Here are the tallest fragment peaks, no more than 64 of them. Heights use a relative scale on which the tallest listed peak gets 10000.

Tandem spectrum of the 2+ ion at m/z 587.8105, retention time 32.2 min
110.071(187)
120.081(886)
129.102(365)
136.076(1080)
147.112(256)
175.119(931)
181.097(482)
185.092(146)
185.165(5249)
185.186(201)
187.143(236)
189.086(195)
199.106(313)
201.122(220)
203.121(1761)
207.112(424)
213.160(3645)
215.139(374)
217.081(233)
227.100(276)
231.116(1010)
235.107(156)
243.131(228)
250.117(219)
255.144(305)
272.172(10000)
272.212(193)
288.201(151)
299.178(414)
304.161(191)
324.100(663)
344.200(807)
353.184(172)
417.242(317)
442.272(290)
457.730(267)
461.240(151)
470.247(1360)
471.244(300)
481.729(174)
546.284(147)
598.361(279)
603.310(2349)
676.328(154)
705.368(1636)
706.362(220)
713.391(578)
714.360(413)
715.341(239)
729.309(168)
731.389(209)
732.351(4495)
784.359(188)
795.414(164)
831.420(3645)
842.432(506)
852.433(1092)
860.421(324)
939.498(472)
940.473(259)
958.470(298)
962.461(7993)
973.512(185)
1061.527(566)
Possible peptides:
1) LVMVEGELER - 0.99
PTMs: none | Chemical formula: C50H87N13O17S | Intensity explained: 55% | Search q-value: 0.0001 | Protein: Tropomyosin alpha-4 chain-like (LOC118284561, A0A8D3C7U1) | Protein's organism: Scophthalmus maximus | Residues whose order the peaks leave open: none
Fragment ions:
110.071(187) [unassigned]
120.081(886) [unassigned]
129.102(365) [unassigned]
136.076(1080) [unassigned]
147.112(256) [unassigned]
175.119(931) [y1]
181.097(482) [unassigned]
185.092(146) [unassigned]
185.165(5249) [a2]
185.186(201) [unassigned]
187.143(236) [unassigned]
189.086(195) [unassigned]
199.106(313) [unassigned]
201.122(220) [unassigned]
203.121(1761) [internal-VM-28]
207.112(424) [unassigned]
213.160(3645) [b2]
215.139(374) [internal-EL-28]
217.081(233) [unassigned]
227.100(276) [unassigned]
231.116(1010) [internal-VM]
235.107(156) [unassigned]
243.131(228) [internal-EL]
250.117(219) [unassigned]
255.144(305) [unassigned]
272.172(10000) [unassigned]
272.212(193) [unassigned]
288.201(151) [unassigned]
299.178(414) [unassigned]
304.161(191) [y2]
324.100(663) [unassigned]
344.200(807) [b3]
353.184(172) [unassigned]
417.242(317) [y3]
442.272(290) [unassigned]
457.730(267) [unassigned]
461.240(151) [unassigned]
470.247(1360) [unassigned]
471.244(300) [unassigned]
481.729(174) [y8^2]
546.284(147) [y4]
598.361(279) [unassigned]
603.310(2349) [y5]
676.328(154) [unassigned]
705.368(1636) [unassigned]
706.362(220) [unassigned]
713.391(578) [unassigned]
714.360(413) [unassigned]
715.341(239) [unassigned]
729.309(168) [unassigned]
731.389(209) [unassigned]
732.351(4495) [y6]
784.359(188) [unassigned]
795.414(164) [unassigned]
831.420(3645) [y7]
842.432(506) [unassigned]
852.433(1092) [unassigned]
860.421(324) [unassigned]
939.498(472) [unassigned]
940.473(259) [unassigned]
958.470(298) [unassigned]
962.461(7993) [y8]
973.512(185) [unassigned]
1061.527(566) [y9]

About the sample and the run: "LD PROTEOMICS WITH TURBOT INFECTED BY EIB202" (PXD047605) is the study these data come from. Species of origin: Scophthalmus maximus. The digesting enzyme was trypsin. Measured on Q Exactive HF (HCD).